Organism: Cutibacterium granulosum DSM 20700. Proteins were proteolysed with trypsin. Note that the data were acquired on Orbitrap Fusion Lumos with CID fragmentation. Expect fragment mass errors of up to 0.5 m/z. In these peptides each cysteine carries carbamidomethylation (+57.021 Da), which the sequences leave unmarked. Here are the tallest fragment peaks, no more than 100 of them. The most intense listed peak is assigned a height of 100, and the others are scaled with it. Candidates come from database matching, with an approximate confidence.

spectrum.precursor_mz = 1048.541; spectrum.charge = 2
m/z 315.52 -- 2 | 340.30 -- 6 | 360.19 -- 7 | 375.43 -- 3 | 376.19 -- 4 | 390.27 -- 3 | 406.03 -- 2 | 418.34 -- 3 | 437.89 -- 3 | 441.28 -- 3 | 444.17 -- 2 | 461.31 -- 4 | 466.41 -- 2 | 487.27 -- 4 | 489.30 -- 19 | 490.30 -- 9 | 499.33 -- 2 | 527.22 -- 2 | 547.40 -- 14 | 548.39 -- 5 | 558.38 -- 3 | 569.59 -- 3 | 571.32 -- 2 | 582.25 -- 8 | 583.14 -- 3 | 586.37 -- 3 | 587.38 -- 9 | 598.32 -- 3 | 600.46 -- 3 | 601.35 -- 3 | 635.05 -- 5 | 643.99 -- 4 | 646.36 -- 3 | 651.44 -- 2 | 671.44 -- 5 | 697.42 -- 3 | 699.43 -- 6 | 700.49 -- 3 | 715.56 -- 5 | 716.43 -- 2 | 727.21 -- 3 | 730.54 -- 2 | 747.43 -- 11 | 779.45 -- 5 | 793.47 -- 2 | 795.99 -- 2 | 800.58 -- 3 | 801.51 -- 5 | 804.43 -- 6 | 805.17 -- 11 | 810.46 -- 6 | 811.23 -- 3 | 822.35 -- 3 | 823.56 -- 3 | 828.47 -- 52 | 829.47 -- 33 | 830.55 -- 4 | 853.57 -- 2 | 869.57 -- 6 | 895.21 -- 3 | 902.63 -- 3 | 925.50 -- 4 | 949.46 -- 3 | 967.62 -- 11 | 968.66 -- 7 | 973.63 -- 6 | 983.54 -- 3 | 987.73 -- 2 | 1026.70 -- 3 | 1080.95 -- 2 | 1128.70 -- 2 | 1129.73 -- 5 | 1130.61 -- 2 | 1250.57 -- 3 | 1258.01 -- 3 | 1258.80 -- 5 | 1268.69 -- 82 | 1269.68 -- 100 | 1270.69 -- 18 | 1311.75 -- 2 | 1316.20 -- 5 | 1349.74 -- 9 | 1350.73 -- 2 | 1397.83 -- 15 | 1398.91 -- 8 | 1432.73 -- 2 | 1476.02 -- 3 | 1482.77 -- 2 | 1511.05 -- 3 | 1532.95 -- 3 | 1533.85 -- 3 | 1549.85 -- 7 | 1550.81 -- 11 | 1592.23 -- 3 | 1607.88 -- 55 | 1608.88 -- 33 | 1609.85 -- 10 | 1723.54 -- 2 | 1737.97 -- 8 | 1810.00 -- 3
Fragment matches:
  1268.69 y_12+
  1607.88 y_15+
  828.47 b_7+
  829.47 b_7+ isotope
  1608.88 y_15+ isotope
  489.30 b_4+
  1397.83 y_13+
  547.40 y_5+
  747.43 y_7+
  967.62 y_9+
  1349.74 b_12+
  490.30 y_4+
  1398.91 y_13+ isotope
  968.66 y_9+ isotope
  1549.85 b_14+
  360.19 b_3+
  804.43 y_15++
  699.43 b_6+
  810.46 b_7-H2O+
  548.39 y_5+ isotope
  671.44 a_6+
  1129.73 b_10+
  461.31 a_4+
  558.38 a_5+
  700.49 b_6+ isotope
  949.46 y_9-H2O+
  800.58 a_7+
  375.43 y_3+
  586.37 b_5+
  646.36 y_6+
  1350.73 b_12+ isotope
  1130.61 b_10+ isotope
  1432.73 b_13-H2O+
Peptide matches:
- FVIEPLEPGFGYTVGN(deam)SLR [0.90]
Chemical formula: C98H146N22O29 | Backbone bonds with an ion: 11 of 18 | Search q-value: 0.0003 | From protein: DNA-directed RNA polymerase subunit alpha (rpoA, U1ETJ2)